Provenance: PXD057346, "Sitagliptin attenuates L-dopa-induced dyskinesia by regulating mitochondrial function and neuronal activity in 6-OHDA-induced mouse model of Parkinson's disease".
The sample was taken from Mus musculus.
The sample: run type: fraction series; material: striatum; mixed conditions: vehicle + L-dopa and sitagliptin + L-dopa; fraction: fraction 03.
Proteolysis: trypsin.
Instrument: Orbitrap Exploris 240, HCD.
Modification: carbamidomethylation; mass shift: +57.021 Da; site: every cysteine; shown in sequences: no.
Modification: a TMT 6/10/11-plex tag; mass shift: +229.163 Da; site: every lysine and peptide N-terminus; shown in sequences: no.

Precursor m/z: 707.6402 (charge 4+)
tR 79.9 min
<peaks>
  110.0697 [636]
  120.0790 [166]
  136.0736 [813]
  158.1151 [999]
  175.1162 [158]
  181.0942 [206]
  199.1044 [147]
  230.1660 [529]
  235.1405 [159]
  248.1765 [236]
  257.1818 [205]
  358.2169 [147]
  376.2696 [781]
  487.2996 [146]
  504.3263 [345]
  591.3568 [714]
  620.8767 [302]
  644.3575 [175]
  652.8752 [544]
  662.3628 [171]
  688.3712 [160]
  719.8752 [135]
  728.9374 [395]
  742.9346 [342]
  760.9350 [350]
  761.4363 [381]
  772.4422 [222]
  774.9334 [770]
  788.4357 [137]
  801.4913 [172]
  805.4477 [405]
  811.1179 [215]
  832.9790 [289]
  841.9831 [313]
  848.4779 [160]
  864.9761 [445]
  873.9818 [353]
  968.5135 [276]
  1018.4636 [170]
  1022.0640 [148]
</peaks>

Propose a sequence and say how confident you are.
ALM[Oxidation]TVGKEPFPTIYVDSQK (confident)

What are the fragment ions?
376.2696 y1, 504.3263 y2, 591.3568 y3, 805.4477 y5, 968.5135 y6, 662.3628 b4, 761.4363 b5, 652.8752 b8++, 774.9334 b10++, 873.9818 b12++, 487.2996 y2-NH3, 688.3712 y4-H2O, 644.3575 b4-H2O, 864.9761 b12-H2O++, 181.0942 internal PT-H2O, 199.1044 internal PT, 120.0790 imm F, 136.0736 imm Y, 230.1660 cleaved tag

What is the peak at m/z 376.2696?
You are looking at y1 at m/z 376.2696, which corresponds to the last residue (K), charge 1+.

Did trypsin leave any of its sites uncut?
Yes, 1: after K7.

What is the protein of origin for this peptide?
Asparagine--tRNA ligase, cytoplasmic (Nars1, Q8BP47), residues 43 to 61.

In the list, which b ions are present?
b4, b5, b8, b10 and b12.